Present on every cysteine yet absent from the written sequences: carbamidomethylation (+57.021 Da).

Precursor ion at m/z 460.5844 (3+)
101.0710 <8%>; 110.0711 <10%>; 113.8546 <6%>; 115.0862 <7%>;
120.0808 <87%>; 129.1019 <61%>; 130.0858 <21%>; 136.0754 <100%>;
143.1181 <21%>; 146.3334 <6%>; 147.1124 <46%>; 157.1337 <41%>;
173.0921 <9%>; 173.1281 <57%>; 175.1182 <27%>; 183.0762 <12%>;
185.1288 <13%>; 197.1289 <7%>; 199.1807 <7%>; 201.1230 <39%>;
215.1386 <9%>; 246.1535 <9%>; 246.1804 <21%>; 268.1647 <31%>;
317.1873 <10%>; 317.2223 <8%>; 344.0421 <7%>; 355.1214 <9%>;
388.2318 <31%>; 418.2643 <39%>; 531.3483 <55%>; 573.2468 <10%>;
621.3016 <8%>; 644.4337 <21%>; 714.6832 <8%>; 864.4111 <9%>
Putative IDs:
1. TVEAGDYLLTAVK (very high)
Monoisotopic mass: 1378.7344 Da
Mass error: -2.2 ppm
Matched intensity: 57%
Protein match: PTS system sucrose-specific EIIBCA component (IGS65_003325, A0AAX1K4S7)
Measured neutral mass: 1378.731 Da
Order not fixed by the main ion series: T1-V2, E3-D6, T10-A11
Labelled peaks: y1-H2O = 129.1019, y1-NH3 = 130.0858, immonium Y = 136.0754, y1 = 147.1124, TA internal = 173.0921, a2 = 173.1281, LT-H2O internal = 197.1289, b2 = 201.1230, LT internal = 215.1386, y2 = 246.1804, y4 = 418.2643, y5 = 531.3483, b6 = 573.2468, y6 = 644.4337

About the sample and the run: Sample source (organism): Streptococcus mutans serotype C. Recorded for this sample: material: cytoplasmic membrane; medium: Terleckyj defined medium; genotype: srtA deletion. Digestion was done with trypsin. These spectra were measured on Q Exactive HF.